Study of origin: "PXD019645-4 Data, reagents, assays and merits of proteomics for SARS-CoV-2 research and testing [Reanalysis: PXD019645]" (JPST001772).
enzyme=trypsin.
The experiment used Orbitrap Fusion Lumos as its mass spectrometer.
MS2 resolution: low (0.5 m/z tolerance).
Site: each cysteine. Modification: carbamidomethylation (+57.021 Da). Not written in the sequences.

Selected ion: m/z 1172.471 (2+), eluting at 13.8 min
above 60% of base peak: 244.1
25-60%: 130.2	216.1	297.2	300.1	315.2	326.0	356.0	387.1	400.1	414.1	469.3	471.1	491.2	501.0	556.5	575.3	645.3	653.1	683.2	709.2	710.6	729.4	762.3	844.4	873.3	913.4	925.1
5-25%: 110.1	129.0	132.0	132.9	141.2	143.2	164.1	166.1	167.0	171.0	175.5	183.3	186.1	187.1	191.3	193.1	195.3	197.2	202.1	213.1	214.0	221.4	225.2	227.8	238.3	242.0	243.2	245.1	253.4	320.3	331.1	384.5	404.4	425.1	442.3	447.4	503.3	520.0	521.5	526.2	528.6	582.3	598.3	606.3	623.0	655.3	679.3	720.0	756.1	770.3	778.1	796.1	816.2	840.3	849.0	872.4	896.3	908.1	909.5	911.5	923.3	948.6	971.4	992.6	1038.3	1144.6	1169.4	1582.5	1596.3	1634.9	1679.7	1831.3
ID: GWSTSENSLNVMLESHMDCM[Oxidation]
ID confidence: medium
Also possible: GWSTSENSLNVMLESHM[Oxidation]DCM [very low]
Fragment matches (best match): [(166.1, "y1 +M[Oxidation]"), (326.0, "y2 +C"), (709.2, "y5 +HMD"), (796.1, "y6 +S"), (1038.3, "y8 +LE"), (1169.4, "y9 +M"), (1582.5, "y13"), (849.0, "y14^2+ +N"), (913.4, "y15^2+ +E"), (244.1, "b2 +GW"), (331.1, "b3 +S"), (762.3, "b7"), (414.1, "b4-18"), (216.1, "a2"), (491.2, "a5"), (110.1, "immonium H")]